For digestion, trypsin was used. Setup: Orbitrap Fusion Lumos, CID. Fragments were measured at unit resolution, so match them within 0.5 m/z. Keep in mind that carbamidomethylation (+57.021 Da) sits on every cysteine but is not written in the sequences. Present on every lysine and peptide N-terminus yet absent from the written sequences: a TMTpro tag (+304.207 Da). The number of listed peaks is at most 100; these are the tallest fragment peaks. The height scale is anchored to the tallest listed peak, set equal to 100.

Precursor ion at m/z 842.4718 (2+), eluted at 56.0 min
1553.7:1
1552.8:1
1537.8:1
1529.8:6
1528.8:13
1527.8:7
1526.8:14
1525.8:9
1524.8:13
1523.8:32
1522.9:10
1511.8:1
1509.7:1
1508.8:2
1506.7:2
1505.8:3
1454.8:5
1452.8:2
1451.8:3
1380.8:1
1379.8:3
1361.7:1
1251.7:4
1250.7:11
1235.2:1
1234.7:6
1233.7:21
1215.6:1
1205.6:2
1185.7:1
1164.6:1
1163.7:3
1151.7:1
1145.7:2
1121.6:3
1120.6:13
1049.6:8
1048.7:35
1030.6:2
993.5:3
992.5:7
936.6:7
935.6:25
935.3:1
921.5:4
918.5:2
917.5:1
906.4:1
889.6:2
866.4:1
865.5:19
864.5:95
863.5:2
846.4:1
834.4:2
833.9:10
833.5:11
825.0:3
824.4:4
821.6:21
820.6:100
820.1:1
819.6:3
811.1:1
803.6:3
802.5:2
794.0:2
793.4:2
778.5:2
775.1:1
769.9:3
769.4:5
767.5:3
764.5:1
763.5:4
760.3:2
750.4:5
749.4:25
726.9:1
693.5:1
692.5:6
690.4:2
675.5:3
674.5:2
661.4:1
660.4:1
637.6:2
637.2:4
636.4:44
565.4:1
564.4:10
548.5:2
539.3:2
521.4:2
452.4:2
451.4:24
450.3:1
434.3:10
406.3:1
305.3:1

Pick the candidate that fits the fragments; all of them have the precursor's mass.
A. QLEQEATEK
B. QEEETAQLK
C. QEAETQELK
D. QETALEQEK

Candidate B: QEEETAQLK. The b and y ions that match come to 5 for A, 11 for B, 8 for C and 3 for D.

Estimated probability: 0.99
Peak annotations: y1 (451.4); y2 (564.4); y3 (692.5); y4 (763.5); y5 (864.5); b4 (820.6); b5 (921.5); b6 (992.5); b7 (1120.6); b8 (1233.7); y1-NH3 (434.3); y3-NH3 (675.5); precursor-H2O^2+ (833.5); y1 iso1 (452.4); y2 iso1 (565.4); y3 iso1 (693.5); y4 iso1 (764.5); b4 iso1 (821.6); y5 iso1 (865.5); b6 iso1 (993.5); b7 iso1 (1121.6)